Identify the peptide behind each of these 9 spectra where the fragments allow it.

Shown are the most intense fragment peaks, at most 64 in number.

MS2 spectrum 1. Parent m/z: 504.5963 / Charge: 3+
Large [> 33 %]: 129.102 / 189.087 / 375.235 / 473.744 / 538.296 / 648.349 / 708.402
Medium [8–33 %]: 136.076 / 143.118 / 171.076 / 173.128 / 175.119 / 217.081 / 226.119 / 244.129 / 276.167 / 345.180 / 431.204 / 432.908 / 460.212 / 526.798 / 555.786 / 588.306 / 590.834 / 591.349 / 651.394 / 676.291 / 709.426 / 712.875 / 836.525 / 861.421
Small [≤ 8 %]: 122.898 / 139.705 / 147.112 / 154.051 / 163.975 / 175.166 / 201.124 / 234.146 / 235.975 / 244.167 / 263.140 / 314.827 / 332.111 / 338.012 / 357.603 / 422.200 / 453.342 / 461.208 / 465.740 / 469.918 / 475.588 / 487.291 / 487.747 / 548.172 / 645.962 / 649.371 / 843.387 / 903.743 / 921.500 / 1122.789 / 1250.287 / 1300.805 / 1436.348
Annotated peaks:
m/z 175.12: y1
m/z 276.17: y2
m/z 375.24: y3
m/z 538.30: y4
m/z 651.39: y5
m/z 708.40: y6
m/z 526.80: y9^2
m/z 590.83: y10^2
m/z 648.35: y11^2
m/z 712.88: y12^2
m/z 475.59: y12^3
m/z 217.08: b2
m/z 332.11: b3
m/z 460.21: b4
m/z 676.29: b6
m/z 431.20: b8^2
m/z 487.75: b9^2
m/z 843.39: b8-H2O
m/z 422.20: b8-H2O^2
m/z 189.09: a2
m/z 173.13: int(VT-CO)
m/z 201.12: int(VT)
m/z 244.13: int(DK)
m/z 263.14: int(YV)
m/z 345.18: int(DKT)
m/z 136.08: imm Y
Peptide: SEDKTDKGIYVTR
Certainty: 0.99
Alternative assignments: nothing close
PTMs: none
From protein: Tax1-binding protein 3 (TAX1BP3, O14907)

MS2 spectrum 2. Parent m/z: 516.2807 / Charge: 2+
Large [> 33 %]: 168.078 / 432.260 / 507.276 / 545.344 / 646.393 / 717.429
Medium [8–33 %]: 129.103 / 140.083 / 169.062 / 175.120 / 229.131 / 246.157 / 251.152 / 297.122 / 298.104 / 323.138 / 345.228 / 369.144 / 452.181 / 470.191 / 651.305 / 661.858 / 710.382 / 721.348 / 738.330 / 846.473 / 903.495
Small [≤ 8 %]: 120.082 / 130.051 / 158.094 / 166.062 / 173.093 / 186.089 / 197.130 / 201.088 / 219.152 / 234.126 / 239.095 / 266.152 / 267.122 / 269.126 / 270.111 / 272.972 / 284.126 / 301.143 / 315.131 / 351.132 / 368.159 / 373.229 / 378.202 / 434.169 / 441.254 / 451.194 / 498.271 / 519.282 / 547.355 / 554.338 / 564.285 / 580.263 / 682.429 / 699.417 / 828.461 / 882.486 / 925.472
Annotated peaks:
m/z 175.12: y1
m/z 246.16: y2
m/z 345.23: y3
m/z 432.26: y4
m/z 545.34: y5
m/z 646.39: y6
m/z 717.43: y7
m/z 846.47: y8
m/z 903.50: y9
m/z 186.09: b2
m/z 315.13: b3
m/z 229.13: y2-NH3
m/z 699.42: y7-H2O
m/z 828.46: y8-H2O
m/z 168.08: b2-H2O
m/z 169.06: b2-NH3
m/z 297.12: b3-H2O
m/z 298.10: b3-NH3
m/z 368.16: b4-H2O
m/z 369.14: b4-NH3
m/z 470.19: b5-NH3
m/z 158.09: a2
m/z 507.28: parent-H2O^2
m/z 173.09: int(AT)
m/z 201.09: int(EA)
Peptide: QGEATLSVAR
Certainty: 0.99
Alternative assignments: nothing close
PTMs: none

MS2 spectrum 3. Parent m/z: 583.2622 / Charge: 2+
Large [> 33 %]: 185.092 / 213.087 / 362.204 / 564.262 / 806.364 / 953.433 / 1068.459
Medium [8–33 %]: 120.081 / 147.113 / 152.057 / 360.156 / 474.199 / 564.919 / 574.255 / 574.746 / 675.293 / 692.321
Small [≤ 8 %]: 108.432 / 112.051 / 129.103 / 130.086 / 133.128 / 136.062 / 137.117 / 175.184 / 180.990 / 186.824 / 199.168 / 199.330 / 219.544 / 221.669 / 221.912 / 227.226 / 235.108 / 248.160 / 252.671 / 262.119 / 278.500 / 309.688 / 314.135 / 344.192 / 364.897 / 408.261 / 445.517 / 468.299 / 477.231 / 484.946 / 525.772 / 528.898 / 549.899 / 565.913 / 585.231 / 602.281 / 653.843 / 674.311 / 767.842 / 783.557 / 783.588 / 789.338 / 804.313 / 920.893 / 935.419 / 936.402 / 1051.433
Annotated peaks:
m/z 147.11: y1
m/z 248.16: y2
m/z 362.20: y4
m/z 477.23: y5
m/z 564.26: y6
m/z 692.32: y7
m/z 806.36: y8
m/z 953.43: y9
m/z 1068.46: y10
m/z 213.09: b2
m/z 360.16: b3
m/z 474.20: b4
m/z 804.31: b7
m/z 129.10: y1-H2O
m/z 130.09: y1-NH3
m/z 344.19: y4-H2O
m/z 674.31: y7-H2O
m/z 675.29: y7-NH3
m/z 789.34: y8-NH3
m/z 935.42: y9-H2O
m/z 936.40: y9-NH3
m/z 1051.43: y10-NH3
m/z 585.23: b5-NH3
m/z 185.09: a2
m/z 574.26: parent-H2O^2
m/z 574.75: parent-NH3^2
m/z 262.12: int(FN)
m/z 120.08: imm F
Peptide: PDFNQSN(deam)GGTK
Certainty: 0.99
Alternative assignments: nothing close
PTMs: deamidation on N7
From protein: Ubiquitin carboxyl-terminal hydrolase 48 (USP48, Q86UV5)

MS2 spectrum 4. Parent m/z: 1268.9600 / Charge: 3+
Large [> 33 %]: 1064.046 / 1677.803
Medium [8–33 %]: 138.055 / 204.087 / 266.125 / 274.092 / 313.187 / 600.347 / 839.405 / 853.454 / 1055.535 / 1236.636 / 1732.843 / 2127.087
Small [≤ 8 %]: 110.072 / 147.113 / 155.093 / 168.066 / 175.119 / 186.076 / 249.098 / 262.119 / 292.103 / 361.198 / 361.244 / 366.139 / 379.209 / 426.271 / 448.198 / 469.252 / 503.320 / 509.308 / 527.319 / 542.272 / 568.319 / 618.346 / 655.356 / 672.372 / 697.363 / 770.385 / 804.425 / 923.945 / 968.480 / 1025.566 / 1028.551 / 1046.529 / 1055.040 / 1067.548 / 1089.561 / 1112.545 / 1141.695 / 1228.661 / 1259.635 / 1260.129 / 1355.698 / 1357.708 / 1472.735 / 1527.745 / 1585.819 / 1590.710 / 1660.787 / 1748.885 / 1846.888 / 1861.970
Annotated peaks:
m/z 175.12: y1
m/z 600.35: y5
m/z 1028.55: y9
m/z 1228.66: y11
m/z 1357.71: y12
m/z 1472.74: y13
m/z 1585.82: y14
m/z 1748.89: y15
m/z 1861.97: y16
m/z 2127.09: y18
m/z 1064.05: y18^2
m/z 1055.04: y18-H2O^2
m/z 1055.54: y18-NH3^2
m/z 313.19: int(NVV)
m/z 379.21: int(HQL)
m/z 542.27: int(HQLY)
m/z 110.07: imm H
Peptide: (carb)-NENVVNEYSSELEKHQLYIDETVNSNIPTNLR
Certainty: 0.90
Alternative assignments: nothing close
PTMs: carbamylation on the N-terminus
From protein: Fibrinogen beta chain (FGB, P02675)

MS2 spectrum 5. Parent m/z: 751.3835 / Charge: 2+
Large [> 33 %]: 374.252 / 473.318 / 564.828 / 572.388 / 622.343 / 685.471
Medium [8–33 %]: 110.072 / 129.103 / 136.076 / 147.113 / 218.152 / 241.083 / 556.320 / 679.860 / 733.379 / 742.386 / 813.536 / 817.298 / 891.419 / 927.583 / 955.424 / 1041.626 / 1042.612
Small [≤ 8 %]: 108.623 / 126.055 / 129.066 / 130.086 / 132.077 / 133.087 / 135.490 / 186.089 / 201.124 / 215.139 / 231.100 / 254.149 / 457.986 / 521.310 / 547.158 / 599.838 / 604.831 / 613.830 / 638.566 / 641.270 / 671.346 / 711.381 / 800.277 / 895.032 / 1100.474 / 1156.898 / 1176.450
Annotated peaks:
m/z 147.11: y1
m/z 218.15: y2
m/z 374.25: y3
m/z 473.32: y4
m/z 572.39: y5
m/z 685.47: y6
m/z 813.54: y7
m/z 927.58: y8
m/z 1041.63: y9
m/z 521.31: y9^2
m/z 564.83: y10^2
m/z 817.30: b7
m/z 129.10: y1-H2O
m/z 130.09: y1-NH3
m/z 201.12: y2-NH3
m/z 556.32: y10-NH3^2
m/z 800.28: b7-NH3
m/z 742.39: parent-H2O^2
Peptide: (carb)-TDNSNNQLVVRAK
Certainty: 0.90
Alternative assignments: nothing close
PTMs: carbamylation on the N-terminus
From protein: Rho guanine nucleotide exchange factor 7 (ARHGEF7, Q14155)

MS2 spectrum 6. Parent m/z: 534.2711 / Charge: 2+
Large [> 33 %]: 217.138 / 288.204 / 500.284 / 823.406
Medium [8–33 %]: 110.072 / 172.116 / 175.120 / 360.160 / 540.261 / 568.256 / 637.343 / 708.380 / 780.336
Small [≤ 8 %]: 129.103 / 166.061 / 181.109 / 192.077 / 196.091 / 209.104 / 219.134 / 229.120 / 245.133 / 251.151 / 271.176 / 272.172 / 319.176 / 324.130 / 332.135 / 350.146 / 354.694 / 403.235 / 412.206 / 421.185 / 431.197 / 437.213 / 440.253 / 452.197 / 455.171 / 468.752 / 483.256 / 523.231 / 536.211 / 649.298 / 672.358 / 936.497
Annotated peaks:
m/z 175.12: y1
m/z 288.20: y2
m/z 403.24: y3
m/z 500.28: y4
m/z 637.34: y5
m/z 319.18: y5^2
m/z 708.38: y6
m/z 354.69: y6^2
m/z 823.41: y7
m/z 412.21: y7^2
m/z 936.50: y8
m/z 468.75: y8^2
m/z 245.13: b2
m/z 360.16: b3
m/z 431.20: b4
m/z 568.26: b5
m/z 780.34: b7
m/z 271.18: y2-NH3
m/z 483.26: y4-NH3
m/z 217.14: a2
m/z 540.26: a5
m/z 181.11: int(AH-CO)
m/z 209.10: int(AH)
m/z 229.12: int(LD)
m/z 324.13: int(DAH)
m/z 350.15: int(HPD)
m/z 421.19: int(DAHP)
m/z 437.21: int(LDAH)
m/z 110.07: imm H
Peptide: MLDAHPDIR
Certainty: 0.99
Alternative assignments: nothing close
PTMs: none
From protein: Protein-tyrosine sulfotransferase 1 (TPST1, O60507)

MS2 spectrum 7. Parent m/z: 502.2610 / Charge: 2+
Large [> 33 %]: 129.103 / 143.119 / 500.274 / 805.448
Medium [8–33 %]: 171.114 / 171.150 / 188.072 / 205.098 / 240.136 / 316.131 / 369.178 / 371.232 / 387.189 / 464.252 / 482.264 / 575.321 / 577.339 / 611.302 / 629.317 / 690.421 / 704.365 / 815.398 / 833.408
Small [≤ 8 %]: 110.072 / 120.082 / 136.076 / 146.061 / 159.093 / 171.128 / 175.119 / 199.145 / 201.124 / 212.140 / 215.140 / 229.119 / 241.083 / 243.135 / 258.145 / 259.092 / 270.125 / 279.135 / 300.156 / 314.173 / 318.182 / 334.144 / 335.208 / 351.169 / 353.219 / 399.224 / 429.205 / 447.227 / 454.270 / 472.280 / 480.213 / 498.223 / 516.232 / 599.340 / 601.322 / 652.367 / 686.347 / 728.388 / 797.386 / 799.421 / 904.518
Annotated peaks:
m/z 205.10: y1
m/z 334.14: y2
m/z 447.23: y3
m/z 575.32: y4
m/z 704.37: y5
m/z 833.41: y6
m/z 171.11: b2
m/z 300.16: b3
m/z 429.21: b4
m/z 799.42: b7
m/z 316.13: y2-H2O
m/z 815.40: y6-H2O
m/z 652.37: b6-H2O
m/z 143.12: a2
m/z 353.22: int(EKI-H2O)
m/z 369.18: int(EEK-H2O)
m/z 371.23: int(EKI)
m/z 387.19: int(EEK)
m/z 500.27: int(EEKI)
m/z 159.09: imm W
Peptide: AVEEKIEW
Certainty: 0.99
Alternative assignments: nothing close
PTMs: none
From protein: Endoplasmic reticulum chaperone BiP (HSPA5, P11021)

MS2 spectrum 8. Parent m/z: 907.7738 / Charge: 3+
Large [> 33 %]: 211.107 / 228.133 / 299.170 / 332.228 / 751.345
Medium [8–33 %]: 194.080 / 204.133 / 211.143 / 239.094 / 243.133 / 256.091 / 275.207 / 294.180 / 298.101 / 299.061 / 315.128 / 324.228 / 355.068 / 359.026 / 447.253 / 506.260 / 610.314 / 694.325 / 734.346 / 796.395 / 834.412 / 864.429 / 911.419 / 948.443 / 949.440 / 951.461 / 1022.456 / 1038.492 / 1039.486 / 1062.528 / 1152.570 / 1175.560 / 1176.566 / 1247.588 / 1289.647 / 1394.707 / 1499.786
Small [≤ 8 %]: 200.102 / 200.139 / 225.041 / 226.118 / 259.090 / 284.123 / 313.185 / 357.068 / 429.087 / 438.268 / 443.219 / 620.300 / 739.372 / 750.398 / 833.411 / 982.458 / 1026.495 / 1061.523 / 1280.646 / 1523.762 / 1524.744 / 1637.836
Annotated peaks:
m/z 204.13: y2
m/z 332.23: y3
m/z 447.25: y4
m/z 610.31: y5
m/z 796.40: y6
m/z 911.42: y7
m/z 1039.49: y8
m/z 1152.57: y9
m/z 1280.65: y10
m/z 1394.71: y11
m/z 1523.76: y12
m/z 228.13: b2
m/z 299.17: b3
m/z 1022.46: y8-NH3
m/z 211.11: b2-NH3
m/z 951.46: b9-H2O
m/z 200.14: a2
m/z 200.10: int(QA)
m/z 243.13: int(LE)
m/z 259.09: int(EE)
m/z 313.19: int(QAL)
m/z 315.13: int(EAN)
Peptide: VQALEEANNDLENKIQDWYDKKG selected as M+1
Certainty: 0.70
Alternative assignments: VQALEEANN(deam)DLENKIQDWYDKKG, probability 0.10; VQALEEAN(deam)NDLENKIQDWYDKKG, probability 0.10
From protein: Keratin, type I cytoskeletal 9 (KRT9, P35527)

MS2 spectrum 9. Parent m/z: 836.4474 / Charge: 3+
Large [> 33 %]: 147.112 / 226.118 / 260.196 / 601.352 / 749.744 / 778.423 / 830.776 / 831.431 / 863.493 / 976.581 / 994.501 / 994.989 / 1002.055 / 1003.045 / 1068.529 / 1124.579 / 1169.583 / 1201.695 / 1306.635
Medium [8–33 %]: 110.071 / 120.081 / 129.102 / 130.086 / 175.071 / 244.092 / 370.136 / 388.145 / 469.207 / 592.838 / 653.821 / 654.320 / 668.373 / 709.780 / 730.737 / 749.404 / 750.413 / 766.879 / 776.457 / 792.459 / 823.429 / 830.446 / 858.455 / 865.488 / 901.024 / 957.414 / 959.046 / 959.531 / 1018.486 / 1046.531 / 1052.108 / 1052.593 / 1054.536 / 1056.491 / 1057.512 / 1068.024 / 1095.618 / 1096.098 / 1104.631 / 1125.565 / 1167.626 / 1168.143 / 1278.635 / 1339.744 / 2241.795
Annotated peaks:
m/z 147.11: y1
m/z 260.20: y2
m/z 792.46: y7
m/z 863.49: y8
m/z 976.58: y9
m/z 1104.63: y10
m/z 1201.70: y11
m/z 601.35: y11^2
m/z 901.02: y16^2
m/z 1002.06: y18^2
m/z 778.42: y22^3
m/z 175.07: b2
m/z 957.41: b10
m/z 1056.49: b11
m/z 1169.58: b12
m/z 1306.64: b13
m/z 653.82: b13^2
m/z 994.50: b20^2
m/z 1068.02: b21^2
m/z 1124.58: b22^2
m/z 129.10: y1-H2O
m/z 130.09: y1-NH3
m/z 592.84: y11-NH3^2
m/z 244.09: b3-H2O
m/z 388.15: b5-H2O
m/z 1278.64: a13
m/z 830.45: parent-H2O^3
m/z 830.78: parent-NH3^3
m/z 226.12: int(PQ)
m/z 110.07: imm H
m/z 120.08: imm F
m/z 654.32: b13^2 M+1
Peptide: SSSGSVSDHLVLHPQLATGNFIIK
Certainty: 0.99
Alternative assignments: nothing close
PTMs: none
From protein: E3 ubiquitin-protein ligase UBR4 (UBR4, Q5T4S7)

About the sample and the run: organism=Homo sapiens. Fragmentation mode: HCD.